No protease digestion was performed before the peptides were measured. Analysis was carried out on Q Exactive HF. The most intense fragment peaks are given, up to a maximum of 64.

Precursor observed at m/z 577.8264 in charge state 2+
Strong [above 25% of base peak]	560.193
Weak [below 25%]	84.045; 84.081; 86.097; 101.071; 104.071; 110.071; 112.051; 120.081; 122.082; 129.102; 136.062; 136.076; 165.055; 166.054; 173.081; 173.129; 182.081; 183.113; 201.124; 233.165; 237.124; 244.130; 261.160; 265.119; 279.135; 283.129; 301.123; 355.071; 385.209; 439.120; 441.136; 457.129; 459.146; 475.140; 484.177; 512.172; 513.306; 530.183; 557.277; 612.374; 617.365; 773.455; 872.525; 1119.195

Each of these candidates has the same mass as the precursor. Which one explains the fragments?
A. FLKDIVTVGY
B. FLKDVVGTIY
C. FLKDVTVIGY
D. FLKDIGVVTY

Choice D, FLKDIGVVTY. Looking at matched b and y ions, we get 3 for A, 2 for B, 2 for C and 6 for D.

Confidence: very strong
Peak identities: y2 at 283.13; imm(L/I) at 86.10; imm(K-NH3) at 84.08; y1 at 182.08; b7 at 773.46; imm(F) at 120.08; imm(Y) at 136.08; a2 at 233.17; y2-H2O at 265.12; b8 at 872.53; b2 at 261.16; internal DIGV at 385.21; b5 at 617.37